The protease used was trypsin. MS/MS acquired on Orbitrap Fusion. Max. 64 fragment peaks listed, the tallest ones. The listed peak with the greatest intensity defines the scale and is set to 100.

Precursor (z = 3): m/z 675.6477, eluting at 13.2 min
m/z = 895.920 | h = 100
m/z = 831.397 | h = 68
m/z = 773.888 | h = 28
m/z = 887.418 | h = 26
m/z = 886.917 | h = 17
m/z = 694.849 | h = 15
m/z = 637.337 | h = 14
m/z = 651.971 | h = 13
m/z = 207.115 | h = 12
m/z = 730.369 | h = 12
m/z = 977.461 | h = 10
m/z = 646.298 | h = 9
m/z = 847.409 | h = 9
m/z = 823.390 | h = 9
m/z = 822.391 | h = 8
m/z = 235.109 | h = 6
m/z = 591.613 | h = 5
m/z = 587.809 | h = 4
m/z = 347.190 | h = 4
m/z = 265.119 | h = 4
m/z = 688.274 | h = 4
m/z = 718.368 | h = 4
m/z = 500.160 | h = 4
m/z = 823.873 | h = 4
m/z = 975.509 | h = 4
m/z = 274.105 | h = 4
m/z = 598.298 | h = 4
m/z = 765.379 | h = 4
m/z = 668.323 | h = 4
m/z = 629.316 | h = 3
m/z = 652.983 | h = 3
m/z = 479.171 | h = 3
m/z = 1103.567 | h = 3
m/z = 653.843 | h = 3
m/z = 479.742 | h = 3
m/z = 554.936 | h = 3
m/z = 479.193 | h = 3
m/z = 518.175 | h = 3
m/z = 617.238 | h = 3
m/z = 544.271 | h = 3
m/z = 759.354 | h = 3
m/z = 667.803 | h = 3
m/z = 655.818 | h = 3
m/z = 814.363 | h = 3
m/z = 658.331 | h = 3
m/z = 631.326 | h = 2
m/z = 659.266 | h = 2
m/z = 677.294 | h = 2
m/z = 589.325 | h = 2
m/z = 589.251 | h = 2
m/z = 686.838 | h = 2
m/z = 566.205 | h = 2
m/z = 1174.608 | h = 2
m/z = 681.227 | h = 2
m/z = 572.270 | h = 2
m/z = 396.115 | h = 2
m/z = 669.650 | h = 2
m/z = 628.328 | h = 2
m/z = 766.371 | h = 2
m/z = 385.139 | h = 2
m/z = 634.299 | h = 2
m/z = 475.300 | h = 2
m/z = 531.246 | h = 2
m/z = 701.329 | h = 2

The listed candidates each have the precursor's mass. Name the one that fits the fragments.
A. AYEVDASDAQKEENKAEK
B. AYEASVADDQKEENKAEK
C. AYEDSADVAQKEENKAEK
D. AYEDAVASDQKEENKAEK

C (AYEDSADVAQKEENKAEK).

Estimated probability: 99%
Ion assignments: a2 = 207.115, b2 = 235.109, y3 = 347.190, b4 = 479.171, y8-NH3 2+ = 479.742, b5 = 566.205, y10 2+ = 587.809, y5 = 589.325, y11-H2O 2+ = 628.328, y11 2+ = 637.337, y17 3+ = 651.971, precursor-H2O 3+ = 669.650, y12 2+ = 694.849, y6 = 718.368, y13 2+ = 730.369, y14-NH3 2+ = 765.379, y14 2+ = 773.888, y15-H2O 2+ = 822.391, y15 2+ = 831.397, y7 = 847.409, y16-H2O 2+ = 886.917, y16-NH3 2+ = 887.418, y16 2+ = 895.920, y8 = 975.509, y17 2+ = 977.461, y9 = 1103.567, y10 = 1174.608